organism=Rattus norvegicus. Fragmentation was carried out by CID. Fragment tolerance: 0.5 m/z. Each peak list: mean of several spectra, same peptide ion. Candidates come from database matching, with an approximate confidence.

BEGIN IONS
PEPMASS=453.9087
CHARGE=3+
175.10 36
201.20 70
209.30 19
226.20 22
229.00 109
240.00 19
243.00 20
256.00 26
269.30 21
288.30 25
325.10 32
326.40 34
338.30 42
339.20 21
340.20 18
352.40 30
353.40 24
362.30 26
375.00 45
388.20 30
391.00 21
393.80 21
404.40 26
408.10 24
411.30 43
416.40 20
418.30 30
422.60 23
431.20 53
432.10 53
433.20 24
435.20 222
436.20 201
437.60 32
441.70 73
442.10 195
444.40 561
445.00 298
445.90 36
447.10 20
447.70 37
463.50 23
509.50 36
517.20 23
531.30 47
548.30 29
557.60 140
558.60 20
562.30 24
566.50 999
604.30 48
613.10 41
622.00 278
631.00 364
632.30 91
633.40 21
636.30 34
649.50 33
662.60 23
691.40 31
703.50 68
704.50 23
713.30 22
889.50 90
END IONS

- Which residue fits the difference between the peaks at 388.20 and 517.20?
  The gap amounts to 129.00; the matching residue is glutamate (E) at residue mass 129.04.

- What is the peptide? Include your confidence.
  {"VENKPTSSELQK": "99%"}

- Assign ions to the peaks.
  566.50	y10^2+
631.00	y11^2+
445.00	y8^2+
622.00	y11-18^2+
557.60	y10-18^2+ or y10-17^2+
229.00	b2
889.50	y8
201.20	a2
604.30	y5
691.40	y6
388.20	y3
517.20	y4

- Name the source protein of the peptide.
  Peptidylglycine alpha-amidating monooxygenase (Pam, P14925), residues 841 to 852.

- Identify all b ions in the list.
  b2.